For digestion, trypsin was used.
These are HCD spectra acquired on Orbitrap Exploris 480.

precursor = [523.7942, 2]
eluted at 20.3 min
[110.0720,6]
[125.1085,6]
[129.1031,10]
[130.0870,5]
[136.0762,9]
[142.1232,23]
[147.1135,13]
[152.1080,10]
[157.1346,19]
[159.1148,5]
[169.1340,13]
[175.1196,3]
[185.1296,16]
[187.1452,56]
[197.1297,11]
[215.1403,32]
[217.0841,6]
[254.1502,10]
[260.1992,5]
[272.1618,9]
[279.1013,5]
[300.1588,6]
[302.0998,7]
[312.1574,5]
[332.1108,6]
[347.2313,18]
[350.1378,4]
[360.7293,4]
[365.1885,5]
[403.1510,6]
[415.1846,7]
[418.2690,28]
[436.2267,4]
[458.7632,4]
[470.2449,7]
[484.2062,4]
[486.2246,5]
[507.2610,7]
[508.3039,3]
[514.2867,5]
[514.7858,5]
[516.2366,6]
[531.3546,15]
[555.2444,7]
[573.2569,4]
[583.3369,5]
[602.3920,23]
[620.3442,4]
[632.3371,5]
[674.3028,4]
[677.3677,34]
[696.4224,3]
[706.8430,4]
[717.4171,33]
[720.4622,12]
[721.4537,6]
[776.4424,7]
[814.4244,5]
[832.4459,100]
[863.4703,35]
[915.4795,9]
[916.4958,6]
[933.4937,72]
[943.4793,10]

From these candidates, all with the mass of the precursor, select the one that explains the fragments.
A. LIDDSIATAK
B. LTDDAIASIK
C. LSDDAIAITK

B, i.e. LTDDAIASIK.

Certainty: 99%
Peak identities: [(129.1031, "y1-18"), (130.0870, "y1-17"), (147.1135, "y1"), (157.1346, "AI-28 internal"), (185.1296, "AI internal"), (187.1452, "a2"), (197.1297, "b2-18"), (215.1403, "b2"), (217.0841, "TD internal"), (254.1502, "IAS-18 internal"), (260.1992, "y2"), (272.1618, "IAS internal"), (300.1588, "DAI internal"), (302.0998, "DDA internal"), (312.1574, "b3-18"), (332.1108, "TDD internal"), (347.2313, "y3"), (403.1510, "TDDA internal"), (415.1846, "DDAI internal"), (418.2690, "y4"), (514.7858, "precursor-18^2"), (516.2366, "b5"), (531.3546, "y5"), (602.3920, "y6"), (717.4171, "y7"), (832.4459, "y8"), (915.4795, "y9-18"), (933.4937, "y9")]